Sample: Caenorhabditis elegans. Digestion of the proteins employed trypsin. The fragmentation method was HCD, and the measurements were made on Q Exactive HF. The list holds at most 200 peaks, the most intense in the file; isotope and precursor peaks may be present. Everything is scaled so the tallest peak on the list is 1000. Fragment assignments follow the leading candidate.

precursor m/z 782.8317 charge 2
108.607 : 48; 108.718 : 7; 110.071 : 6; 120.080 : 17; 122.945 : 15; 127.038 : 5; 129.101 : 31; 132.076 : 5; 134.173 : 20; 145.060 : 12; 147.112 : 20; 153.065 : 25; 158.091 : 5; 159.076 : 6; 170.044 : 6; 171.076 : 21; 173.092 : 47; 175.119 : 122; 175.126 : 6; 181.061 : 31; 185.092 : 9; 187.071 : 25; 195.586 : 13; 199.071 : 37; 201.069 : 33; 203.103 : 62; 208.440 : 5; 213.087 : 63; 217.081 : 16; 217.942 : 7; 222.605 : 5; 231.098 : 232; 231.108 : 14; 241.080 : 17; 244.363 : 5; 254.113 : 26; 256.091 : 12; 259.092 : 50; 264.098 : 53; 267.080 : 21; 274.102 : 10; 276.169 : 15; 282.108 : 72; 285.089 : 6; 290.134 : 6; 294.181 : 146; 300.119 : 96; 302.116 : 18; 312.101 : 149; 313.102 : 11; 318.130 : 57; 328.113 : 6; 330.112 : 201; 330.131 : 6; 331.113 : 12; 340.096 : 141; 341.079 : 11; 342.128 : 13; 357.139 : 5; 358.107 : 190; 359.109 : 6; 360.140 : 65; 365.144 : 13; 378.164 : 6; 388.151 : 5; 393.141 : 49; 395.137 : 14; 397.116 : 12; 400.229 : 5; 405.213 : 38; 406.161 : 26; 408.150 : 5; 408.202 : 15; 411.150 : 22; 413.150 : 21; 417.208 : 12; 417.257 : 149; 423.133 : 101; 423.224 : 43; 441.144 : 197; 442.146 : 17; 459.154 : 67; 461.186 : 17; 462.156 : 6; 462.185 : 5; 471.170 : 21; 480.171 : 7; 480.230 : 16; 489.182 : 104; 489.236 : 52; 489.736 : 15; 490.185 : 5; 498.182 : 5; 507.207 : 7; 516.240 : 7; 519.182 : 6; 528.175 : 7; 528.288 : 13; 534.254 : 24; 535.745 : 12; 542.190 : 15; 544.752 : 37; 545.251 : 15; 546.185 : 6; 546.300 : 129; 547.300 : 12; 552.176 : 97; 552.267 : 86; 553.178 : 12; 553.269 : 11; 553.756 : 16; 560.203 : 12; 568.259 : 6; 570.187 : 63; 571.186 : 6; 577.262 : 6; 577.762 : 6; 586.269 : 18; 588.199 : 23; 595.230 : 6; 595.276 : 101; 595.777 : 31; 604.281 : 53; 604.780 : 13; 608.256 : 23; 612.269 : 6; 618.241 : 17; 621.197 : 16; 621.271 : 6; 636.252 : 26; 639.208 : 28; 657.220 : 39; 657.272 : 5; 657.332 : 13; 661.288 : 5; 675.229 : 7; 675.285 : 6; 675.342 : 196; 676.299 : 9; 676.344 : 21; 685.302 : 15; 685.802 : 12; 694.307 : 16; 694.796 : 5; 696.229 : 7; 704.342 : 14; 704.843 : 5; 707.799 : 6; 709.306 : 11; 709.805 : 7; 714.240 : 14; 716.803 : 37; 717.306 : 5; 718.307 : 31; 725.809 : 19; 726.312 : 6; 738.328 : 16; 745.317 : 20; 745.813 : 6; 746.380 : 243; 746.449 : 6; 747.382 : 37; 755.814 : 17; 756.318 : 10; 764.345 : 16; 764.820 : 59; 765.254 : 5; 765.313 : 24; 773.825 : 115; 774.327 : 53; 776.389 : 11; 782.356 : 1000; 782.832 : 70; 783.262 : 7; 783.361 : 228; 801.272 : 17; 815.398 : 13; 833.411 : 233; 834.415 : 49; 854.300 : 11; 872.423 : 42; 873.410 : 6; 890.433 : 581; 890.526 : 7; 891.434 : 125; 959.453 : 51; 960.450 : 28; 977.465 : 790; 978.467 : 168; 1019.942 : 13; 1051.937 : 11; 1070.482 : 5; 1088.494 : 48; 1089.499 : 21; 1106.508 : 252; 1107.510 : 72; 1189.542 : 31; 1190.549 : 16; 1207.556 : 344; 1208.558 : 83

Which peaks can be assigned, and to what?
y1 at 175.119 | y2 at 417.257 | y3 at 546.300 | y4 at 675.342 | y5 at 746.380 | y6 at 833.411 | y6²⁺ at 417.208 | y7 at 890.433 | y8 at 977.465 | y8²⁺ at 489.236 | y9 at 1106.508 | y9²⁺ at 553.756 | y10 at 1207.556 | y10²⁺ at 604.281 | y11²⁺ at 718.307 | b2 at 358.107 | b3 at 459.154 | b4 at 588.199 | b5 at 675.229 | y1-NH3 at 158.091 | y2-NH3 at 400.229 | y3-H2O at 528.288 | y4-H2O at 657.332 | y6-H2O at 815.398 | y6-H2O²⁺ at 408.202 | y7-H2O at 872.423 | y7-NH3 at 873.410 | y8-H2O at 959.453 | y8-H2O²⁺ at 480.230 | y9-H2O at 1088.494 | y9-H2O²⁺ at 544.752 | y10-H2O at 1189.542 | y10-H2O²⁺ at 595.276 | y11-H2O²⁺ at 709.306 | b2-H2O at 340.096 | b3-H2O at 441.144 | b4-H2O at 570.187 | b5-H2O at 657.220 | b6-H2O at 714.240 | b7-H2O at 801.272 | a2 at 330.112 | a4 at 560.203 | p-H2O²⁺ at 773.825 | p²⁺ at 782.832 | internal SG at 145.060 | internal SA at 159.076 | internal ES-H2O at 199.071 | internal TE-CO at 203.103 | internal TE-H2O at 213.087 | internal ES at 217.081 | internal TE at 231.098 | internal EE-H2O at 241.080 | internal ESG-H2O at 256.091 | internal EE at 259.092 | internal ESG at 274.102 | internal TES-H2O at 300.119 | internal TES at 318.130 | internal AEE at 330.131 | internal C(+125.05)TES at 546.185 | a2 isotope at 331.113 | b2 isotope at 359.109 | b3-H2O isotope at 442.146 | y8²⁺ isotope at 489.736 | y9-H2O²⁺ isotope at 545.251 | y3 isotope at 547.300 | b4-H2O isotope at 571.186 | y10-H2O²⁺ isotope at 595.777 | y10²⁺ isotope at 604.780 | y4 isotope at 676.344 | y11-H2O²⁺ isotope at 709.805 | y5 isotope at 747.382 | p-H2O²⁺ isotope at 774.327 | y6 isotope at 834.415 | y7 isotope at 891.434 | y8-H2O isotope at 960.450 | y8 isotope at 978.467 | y9-H2O isotope at 1089.499 | y9 isotope at 1107.510 | y10-H2O isotope at 1190.549 | y10 isotope at 1208.558

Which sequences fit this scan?
EC(+125.05)TESGSAEEK(+114.04)R
Assignment confidence: 99%
Also possible: nothing close

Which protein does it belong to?
CCHC-type domain-containing protein (CELE_K08D12.3, Q966I7), residues 121 to 132.

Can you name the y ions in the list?
y1, y2, y3, y4, y5, y6, y7, y8, y9, y10 and y11.